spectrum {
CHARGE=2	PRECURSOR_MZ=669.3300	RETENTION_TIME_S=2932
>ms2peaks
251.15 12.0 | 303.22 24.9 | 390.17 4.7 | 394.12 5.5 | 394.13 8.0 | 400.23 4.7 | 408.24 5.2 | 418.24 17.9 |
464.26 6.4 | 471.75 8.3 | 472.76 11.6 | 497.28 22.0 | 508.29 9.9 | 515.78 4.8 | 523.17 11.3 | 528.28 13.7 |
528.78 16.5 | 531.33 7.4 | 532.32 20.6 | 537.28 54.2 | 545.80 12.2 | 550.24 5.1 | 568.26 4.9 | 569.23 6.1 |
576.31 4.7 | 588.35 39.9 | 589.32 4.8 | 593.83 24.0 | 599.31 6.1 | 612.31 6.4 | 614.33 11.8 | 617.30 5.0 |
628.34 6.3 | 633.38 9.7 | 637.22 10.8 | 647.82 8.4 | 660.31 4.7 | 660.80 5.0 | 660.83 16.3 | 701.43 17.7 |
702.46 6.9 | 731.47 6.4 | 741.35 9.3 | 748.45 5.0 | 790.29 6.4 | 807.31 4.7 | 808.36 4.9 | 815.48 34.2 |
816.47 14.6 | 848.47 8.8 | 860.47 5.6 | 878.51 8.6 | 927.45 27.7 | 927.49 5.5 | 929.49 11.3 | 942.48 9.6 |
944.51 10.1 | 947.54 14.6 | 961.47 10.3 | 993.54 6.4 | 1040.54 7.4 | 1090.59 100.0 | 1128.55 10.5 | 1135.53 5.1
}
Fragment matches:
- y2, 303.22
- y3, 418.24
- y4, 531.33
- y5, 588.35
- y6, 701.43
- y7, 815.48
- y7++, 408.24
- y8, 944.51
- y8++, 472.76
- y9++, 537.28
- y10++, 593.83
- b3, 394.12
- b4, 523.17
- b5, 637.22
- b7, 807.31
- y3-H2O, 400.23
- y8-NH3, 927.49
- y9-H2O++, 528.28
- b7-NH3, 790.29
- parent-H2O++, 660.31
- parent-NH3++, 660.80
- y9-H2O++ M+1, 528.78
Possible sequences:
* C(triox)LEENLGIDKR: 90%
Modifications: trioxidation on C1; Chemical formula: C53H92N16O22S; Calculated monoisotopic mass: 1336.6293 Da; Intensity explained: 41%; Backbone bonds with an ion: 9 of 10; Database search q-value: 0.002; Protein match: Excitatory amino acid transporter 2 (SLC1A2, P43004); Organism: Homo sapiens; Stretches of unproven order: K10-R11

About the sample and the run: Sample: Homo sapiens. Conditions of this sample: material: cerebral cortex; clinical group: chronic traumatic encephalopathy; extract: sarkosyl-insoluble fraction. The sample was digested using trypsin. The mass spectrometer was timsTOF Pro.